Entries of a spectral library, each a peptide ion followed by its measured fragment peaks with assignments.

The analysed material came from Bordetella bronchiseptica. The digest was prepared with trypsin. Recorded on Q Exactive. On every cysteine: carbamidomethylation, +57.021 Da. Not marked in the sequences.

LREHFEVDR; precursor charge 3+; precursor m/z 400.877
```text
101.072=11%
102.056=5% <E immonium>
110.072=28% <H immonium>
112.088=5% <R-NH3 immonium>
116.071=5%
120.081=100% <F immonium>
128.108=6%
129.103=16%
147.113=6%
158.093=7% <y1-NH3>
173.129=89%
175.120=41% <y1>
183.114=4%
201.124=12%
218.151=10%
249.124=6% <int FE-CO>
253.167=11% <b2-NH3>
254.654=36%
257.162=8%
268.652=4% <b4^2>
270.193=6% <b2>
273.121=9% <y2-NH3>
277.120=4% <int FE>
285.157=12%
290.147=6% <y2>
317.220=9%
328.193=4%
356.231=5%
371.241=5% <a3>
375.237=5%
384.227=4%
389.216=24% <y3>
399.238=7% <b3>
474.307=6%
500.249=8% <y4-H2O>
508.302=17% <a4>
518.259=28% <y4>
536.297=34% <b4>
601.369=36%
665.328=12% <y5>
```
Reliability: very high

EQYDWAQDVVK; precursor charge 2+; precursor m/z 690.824
```text
101.071=7% <Q immonium>
102.055=30% <a1>
110.072=14%
120.081=13%
129.066=61%
129.102=20% <y1-H2O>
130.065=11%
130.086=16% <y1-NH3>
136.076=100% <Y immonium>
147.077=19%
147.113=26% <y1>
159.092=32% <W immonium>
171.113=6%
175.119=11%
195.076=6%
212.102=16%
215.102=6% <int DV>
223.072=9%
240.098=52% <b2-H2O>
241.080=10% <b2-NH3>
244.092=7% <int QD>
246.181=19% <y2>
251.103=9% <int YD-CO>
258.108=24% <b2>
279.097=20% <int YD>
315.130=12% <int AQD>
343.161=7% <int QDV>
345.252=7% <y3>
375.166=6%
386.202=6%
403.161=8% <b3-H2O>
414.197=8% <int AQDV>
460.277=12% <y4>
518.189=8% <b4-H2O>
571.308=5% <y5-NH3>
588.336=15% <y5>
659.371=33% <y6>
845.449=19% <y7>
960.473=15% <y8>
1123.540=13% <y9>
```
Reliability: very high

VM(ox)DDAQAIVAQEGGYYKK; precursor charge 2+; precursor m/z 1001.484
```text
104.442=16%
104.449=19%
110.072=14%
129.103=73% <y1-H2O>
130.087=14% <y1-NH3>
136.076=31% <Y immonium>
147.113=15% <y1>
155.118=18%
166.086=100%
175.119=24%
200.103=25% <int AQ>
230.084=17%
246.156=17%
247.111=43% <b2>
263.069=24% <int M(ox)D>
275.208=17% <y2>
292.165=23% <int YK>
362.138=15% <b3>
378.095=25% <int M(ox)DD>
407.230=12%
417.775=13%
438.270=15% <y3>
449.134=20% <int M(ox)DDA>
477.166=32% <b4>
484.203=13% <b5-CH4SO>
501.190=12%
520.205=13% <a5>
548.205=18% <b5>
577.191=16%
683.297=12% <b7-CH4SO>
715.378=33% <y6>
747.297=22% <b7>
844.420=26% <y7>
972.473=19% <y8>
1043.516=55% <y9>
1142.584=67% <y10>
1255.670=29% <y11>
1256.677=39% <y11 M+1>
1326.701=38% <y12>
1327.714=44% <y12 M+1>
```
Reliability: very high

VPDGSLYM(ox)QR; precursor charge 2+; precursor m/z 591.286
```text
101.071=31% <Q immonium>
102.055=29%
110.072=100%
120.081=85%
129.102=95%
130.066=21%
130.087=45%
136.076=86% <Y immonium>
141.067=19%
141.102=26%
143.118=21%
147.113=36%
158.069=26%
159.076=25%
166.062=21%
169.134=40% <a2>
175.120=82% <y1>
185.092=56%
185.165=22%
186.064=32%
187.107=18%
187.144=27%
197.128=28% <b2>
213.087=57%
215.139=30%
234.125=19%
270.108=26% <int PDG>
286.150=19% <y2-NH3>
315.204=17%
541.751=29% <y9^2>
549.280=18% <y4-CH4SO>
613.277=34% <y4>
662.361=22% <y5-CH4SO>
726.361=22% <y5>
740.409=18%
804.418=19%
806.410=42%
870.412=33% <y7>
921.436=61% <y8-CH4SO>
985.436=66% <y8>
```
Reliability: very high